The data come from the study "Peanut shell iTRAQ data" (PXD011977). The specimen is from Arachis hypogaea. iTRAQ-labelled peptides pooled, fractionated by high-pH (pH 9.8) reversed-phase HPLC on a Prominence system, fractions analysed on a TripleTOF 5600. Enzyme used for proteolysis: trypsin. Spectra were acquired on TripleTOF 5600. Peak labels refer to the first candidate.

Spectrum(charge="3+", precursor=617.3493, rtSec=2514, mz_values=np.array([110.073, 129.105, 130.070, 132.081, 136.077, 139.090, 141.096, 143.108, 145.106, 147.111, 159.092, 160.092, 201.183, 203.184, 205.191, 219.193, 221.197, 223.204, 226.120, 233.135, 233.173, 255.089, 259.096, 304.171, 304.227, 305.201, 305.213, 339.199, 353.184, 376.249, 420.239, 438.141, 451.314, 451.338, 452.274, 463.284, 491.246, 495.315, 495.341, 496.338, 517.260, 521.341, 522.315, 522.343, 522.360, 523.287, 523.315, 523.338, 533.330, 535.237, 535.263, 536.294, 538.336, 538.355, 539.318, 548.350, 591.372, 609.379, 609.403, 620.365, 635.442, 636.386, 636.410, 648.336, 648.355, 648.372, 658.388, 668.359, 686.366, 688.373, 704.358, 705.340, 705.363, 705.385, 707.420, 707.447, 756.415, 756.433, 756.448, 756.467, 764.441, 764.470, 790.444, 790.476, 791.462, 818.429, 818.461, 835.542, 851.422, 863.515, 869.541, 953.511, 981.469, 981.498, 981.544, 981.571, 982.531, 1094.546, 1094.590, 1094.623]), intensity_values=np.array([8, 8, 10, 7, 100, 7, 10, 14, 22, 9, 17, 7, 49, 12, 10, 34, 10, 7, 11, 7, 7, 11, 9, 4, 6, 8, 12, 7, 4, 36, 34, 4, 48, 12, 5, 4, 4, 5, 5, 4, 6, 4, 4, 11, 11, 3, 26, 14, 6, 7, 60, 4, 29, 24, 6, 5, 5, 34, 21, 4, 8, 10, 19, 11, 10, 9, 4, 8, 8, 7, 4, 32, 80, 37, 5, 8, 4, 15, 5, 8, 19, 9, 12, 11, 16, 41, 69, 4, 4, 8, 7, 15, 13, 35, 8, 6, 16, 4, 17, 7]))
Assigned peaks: y1 = 451.31, y2 = 538.36, y3 = 609.38, y3^2 = 305.20, y4 = 756.45, y5 = 869.54, y9^2 = 658.39, b1 = 420.24, b2 = 535.26, b3 = 648.36, b4 = 705.36, b5 = 818.46, b6 = 981.50, b7 = 1094.59, y3-18 = 591.37, b2-18 = 517.26, a3 = 620.37, Imm-Y = 136.08, intact tag = 305.21
Putative peptide: [iTRAQ8plex]-DDLGLYLFASK[iTRAQ8plex]
Assignment confidence: 99%
PTMs: an iTRAQ 8-plex tag on the N-terminus and an iTRAQ 8-plex tag on K11 | Monoisotopic mass: 1849.0447 Da | Precursor error: -10.0 ppm | Explained intensity: 38% | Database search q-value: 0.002 | Residues whose order the peaks leave open: none